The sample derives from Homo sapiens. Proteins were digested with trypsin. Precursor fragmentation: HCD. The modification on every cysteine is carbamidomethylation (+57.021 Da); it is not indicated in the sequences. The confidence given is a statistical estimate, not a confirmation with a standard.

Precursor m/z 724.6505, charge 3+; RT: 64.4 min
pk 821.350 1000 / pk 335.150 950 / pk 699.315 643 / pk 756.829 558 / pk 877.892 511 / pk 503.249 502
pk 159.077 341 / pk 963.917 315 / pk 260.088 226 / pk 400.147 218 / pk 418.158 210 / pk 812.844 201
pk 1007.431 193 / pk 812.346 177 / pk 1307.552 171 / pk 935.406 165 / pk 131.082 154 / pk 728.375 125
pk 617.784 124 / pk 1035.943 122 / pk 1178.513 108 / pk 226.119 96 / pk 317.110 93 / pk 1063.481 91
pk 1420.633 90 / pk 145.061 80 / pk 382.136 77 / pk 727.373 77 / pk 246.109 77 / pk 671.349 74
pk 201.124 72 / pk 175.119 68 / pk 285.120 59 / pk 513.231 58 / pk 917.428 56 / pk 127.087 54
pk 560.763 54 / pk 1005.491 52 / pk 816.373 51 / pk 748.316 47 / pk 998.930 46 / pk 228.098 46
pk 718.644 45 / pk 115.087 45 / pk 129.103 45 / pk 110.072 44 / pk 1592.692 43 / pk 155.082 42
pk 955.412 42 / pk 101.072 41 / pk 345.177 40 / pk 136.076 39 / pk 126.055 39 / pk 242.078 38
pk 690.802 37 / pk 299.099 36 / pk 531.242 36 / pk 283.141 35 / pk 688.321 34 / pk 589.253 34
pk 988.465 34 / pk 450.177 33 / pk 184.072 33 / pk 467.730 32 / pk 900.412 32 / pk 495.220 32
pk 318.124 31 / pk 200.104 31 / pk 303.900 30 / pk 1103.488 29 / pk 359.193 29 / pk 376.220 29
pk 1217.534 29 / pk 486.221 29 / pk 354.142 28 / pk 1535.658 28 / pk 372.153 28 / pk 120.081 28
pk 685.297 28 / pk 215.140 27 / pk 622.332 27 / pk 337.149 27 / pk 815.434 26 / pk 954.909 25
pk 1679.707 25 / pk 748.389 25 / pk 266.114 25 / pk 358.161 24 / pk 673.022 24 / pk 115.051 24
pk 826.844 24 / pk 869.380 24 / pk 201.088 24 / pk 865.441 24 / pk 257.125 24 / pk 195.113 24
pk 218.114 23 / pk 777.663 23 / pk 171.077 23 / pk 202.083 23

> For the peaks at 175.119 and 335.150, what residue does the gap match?
Gap 160.031: cysteine (C) with carbamidomethylation, residue mass 160.031.

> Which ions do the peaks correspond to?
y1 +R 175.119
y2 +C 335.150
y3 +D 450.177
y7++ 467.730
y8 +A 1005.491
y8++ 503.249
y9++ +D 560.763
y10++ +N 617.784
y11++ +Y 699.315
y12++ +N(deam) 756.829
y13++ +E 821.350
y14++ +I 877.892
y15++ +D 935.406
y16++ +G 963.917
y17++ +S 1007.431
y18++ +G 1035.943
b2 +TG 159.077
b3 +S 246.109
b5 +GD 418.158
b6 +I 531.242
y2-NH3 318.124
y4-NH3 589.253
y5-NH3 688.321
y6-NH3 816.373
y7-NH3 917.428
y8-NH3 988.465
y9-NH3 1103.488
y10-NH3 1217.534
y11-NH3++ 690.802
y12-NH3++ 748.316
y13-H2O++ 812.346
y13-NH3++ 812.844
y14-NH3++ 869.380
y16-H2O++ 954.909
y16-NH3++ 955.412
b3-H2O 228.098
b4-H2O 285.120
b5-H2O 400.147
b6-H2O 513.231
a2 131.082
a3 218.114
parent-H2O+++ 718.644
GS internal 145.061
GSG-H2O internal 184.072
GSG internal 202.083
SGD-H2O internal 242.078
SGD internal 260.088
GSGD internal 317.110
DIE internal 358.161
Imm-Q 101.072
Imm-Y 136.076

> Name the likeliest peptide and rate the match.
TGSGDIEN(deam)YNDATQVRDCR (firm)

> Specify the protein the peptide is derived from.
Pancreatic alpha-amylase (AMY2A, P04746), residues 158 to 176; number of other genes with the same peptide: 4.

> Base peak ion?
The peak at m/z 821.350 belongs to y13++, i.e. the last 13 residues (ENYNDATQVRDCR), charge 2+.

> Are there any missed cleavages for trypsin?
1 missed, following R16.